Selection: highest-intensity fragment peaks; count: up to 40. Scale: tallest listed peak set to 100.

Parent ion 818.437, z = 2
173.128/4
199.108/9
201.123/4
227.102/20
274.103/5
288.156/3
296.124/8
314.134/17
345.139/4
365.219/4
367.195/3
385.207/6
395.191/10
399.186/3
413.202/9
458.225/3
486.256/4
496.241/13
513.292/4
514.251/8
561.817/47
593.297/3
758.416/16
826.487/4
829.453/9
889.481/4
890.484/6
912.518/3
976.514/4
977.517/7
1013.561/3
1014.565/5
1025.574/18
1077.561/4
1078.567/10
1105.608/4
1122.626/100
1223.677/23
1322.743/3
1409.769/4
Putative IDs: {"PESVTPPVAPAAAATTR": 0.90}
Modified residues: none
Theoretical neutral mass: 1634.8628 Da
Protein match: PhoH-like protein (FRAAL2009, Q0RP75)
Protein positions: 2-18
Species: Frankia alni
Annotation: y12 = 1122.626, y12^2+ = 561.817, y13 = 1223.677, b2 = 227.102, y11 = 1025.574, b3 = 314.134, y8 = 758.416, b5-H2O = 496.241, b4-H2O = 395.191, b4 = 413.202, a2 = 199.108, y9 = 829.453, b3-H2O = 296.124, b5 = 514.251, a4 = 385.207, y11^2+ = 513.292, internal VT = 201.123, y15 = 1409.769, a5 = 486.256, internal PPVA = 365.219, internal VT-CO = 173.128, y12-NH3 = 1105.608, internal SVT = 288.156, y14 = 1322.743, b6-H2O = 593.297

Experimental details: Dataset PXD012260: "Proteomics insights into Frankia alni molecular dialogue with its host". The sample is from Frankia alni ACN14a. Digestion of the proteins employed trypsin. Acquisition instrument: Q Exactive.